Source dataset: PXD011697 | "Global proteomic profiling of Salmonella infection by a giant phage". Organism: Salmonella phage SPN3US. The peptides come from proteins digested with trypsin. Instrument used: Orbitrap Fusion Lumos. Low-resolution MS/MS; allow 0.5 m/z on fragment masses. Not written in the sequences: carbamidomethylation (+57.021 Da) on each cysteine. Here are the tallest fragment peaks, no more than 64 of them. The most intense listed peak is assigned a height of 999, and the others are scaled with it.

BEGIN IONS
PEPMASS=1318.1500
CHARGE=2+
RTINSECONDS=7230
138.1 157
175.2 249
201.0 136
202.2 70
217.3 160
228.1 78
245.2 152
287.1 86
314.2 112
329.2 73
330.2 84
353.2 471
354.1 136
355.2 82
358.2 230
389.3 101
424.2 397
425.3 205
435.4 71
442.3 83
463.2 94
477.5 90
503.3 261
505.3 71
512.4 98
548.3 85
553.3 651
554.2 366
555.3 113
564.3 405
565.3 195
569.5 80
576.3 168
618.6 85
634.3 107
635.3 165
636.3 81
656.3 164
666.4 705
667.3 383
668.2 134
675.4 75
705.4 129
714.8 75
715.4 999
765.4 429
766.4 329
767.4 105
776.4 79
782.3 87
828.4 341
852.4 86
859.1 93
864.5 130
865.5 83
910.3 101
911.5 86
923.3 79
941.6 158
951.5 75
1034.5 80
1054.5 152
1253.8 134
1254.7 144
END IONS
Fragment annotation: 715.4 -> y6, 828.4 -> y7, 503.3 -> y4, 175.2 -> y1, 576.3 -> b5, 941.6 -> y8, 1054.5 -> y9, 1254.7 -> y11, 201.0 -> b2-H2O, 705.4 -> b6-H2O, 389.3 -> y3, 463.2 -> b4, 852.4 -> b7, 548.3 -> a5, 923.3 -> b8, 435.4 -> a4
Assignment: AM[+15.9949]PFLFEAVDDEAELLLPDNLTR
Chance of being right: 0.99
Not ruled out: -
Precursor error: -1.2 ppm; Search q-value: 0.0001; Residues the ladder does not order: A1-F4, F6-E7, V9-E12, A13-E14, P18-D19, L21-T22